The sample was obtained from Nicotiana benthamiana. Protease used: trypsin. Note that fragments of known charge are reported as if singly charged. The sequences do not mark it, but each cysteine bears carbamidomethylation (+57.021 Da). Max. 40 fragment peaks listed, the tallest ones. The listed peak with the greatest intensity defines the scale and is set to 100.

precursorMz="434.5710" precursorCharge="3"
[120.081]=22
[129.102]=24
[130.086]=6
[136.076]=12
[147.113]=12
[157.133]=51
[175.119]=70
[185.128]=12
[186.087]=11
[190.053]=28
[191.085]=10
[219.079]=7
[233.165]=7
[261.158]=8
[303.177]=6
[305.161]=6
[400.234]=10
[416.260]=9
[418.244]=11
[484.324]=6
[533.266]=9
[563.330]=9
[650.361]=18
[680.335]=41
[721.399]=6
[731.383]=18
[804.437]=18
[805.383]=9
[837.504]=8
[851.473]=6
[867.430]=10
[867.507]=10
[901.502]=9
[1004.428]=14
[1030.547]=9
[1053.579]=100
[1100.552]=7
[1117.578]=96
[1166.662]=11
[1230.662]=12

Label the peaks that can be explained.
y1+ +R: 175.119
y4+ +PVI: 484.324
y7+ +M[Oxidation]RN: 901.502
y8+ +E: 1030.547
y9+ +S: 1117.578
y10+ +L: 1230.662
b2+ +AL: 185.128
y7-CH4SO+: 837.504
y9-CH4SO+: 1053.579
y9-NH3+: 1100.552
y10-CH4SO+: 1166.662
a2+: 157.133

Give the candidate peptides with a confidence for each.
ALSEM[Oxidation]RNPVIR 0.99

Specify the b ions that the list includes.
b2.

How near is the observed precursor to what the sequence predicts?
Against the calculated m/z of 434.5713, the error is -0.8 ppm.

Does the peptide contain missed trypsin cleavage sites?
1 found, after R6.